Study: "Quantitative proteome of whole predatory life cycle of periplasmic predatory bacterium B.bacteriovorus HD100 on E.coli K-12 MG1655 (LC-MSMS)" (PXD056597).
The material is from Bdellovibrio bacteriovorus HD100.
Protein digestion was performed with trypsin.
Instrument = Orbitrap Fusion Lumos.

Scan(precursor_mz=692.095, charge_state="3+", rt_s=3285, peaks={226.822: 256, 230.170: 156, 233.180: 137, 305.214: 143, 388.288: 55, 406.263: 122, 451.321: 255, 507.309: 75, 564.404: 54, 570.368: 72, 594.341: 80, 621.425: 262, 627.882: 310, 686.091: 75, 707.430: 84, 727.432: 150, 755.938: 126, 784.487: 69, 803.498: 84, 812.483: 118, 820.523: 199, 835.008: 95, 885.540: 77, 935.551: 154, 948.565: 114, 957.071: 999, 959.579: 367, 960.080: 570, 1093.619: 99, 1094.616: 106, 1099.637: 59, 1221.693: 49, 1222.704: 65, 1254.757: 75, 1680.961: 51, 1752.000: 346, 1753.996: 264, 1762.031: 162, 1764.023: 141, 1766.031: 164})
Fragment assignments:
451.321	y1
564.404	y2
621.425	y3
820.523	y5
935.551	y6
784.487	y9 2+
835.008	y10 2+
406.263	b1
507.309	b2
594.341	b3
707.430	b4
570.368	b5 2+
1254.757	b6
627.882	b6 2+
727.432	b8 2+
755.938	b9 2+
812.483	b10 2+
803.498	y5-NH3
686.091	precursor-H2O 3+
305.214	cleaved tag
Assignment: (+304.21)-TTSLK(+304.21)DQAGLK(+304.21) (secure, 99%)
Elemental formula: C73[13C]21H163N17[15N]6O27
Calculated monoisotopic mass: 2073.2615 Da
Source protein: mannose-1-phosphate guanylyltransferase (manC, Q6MJ44)
Location: 162-172
Observed mass: 2073.263 Da
Order not fixed by the main ion series: Q7-A8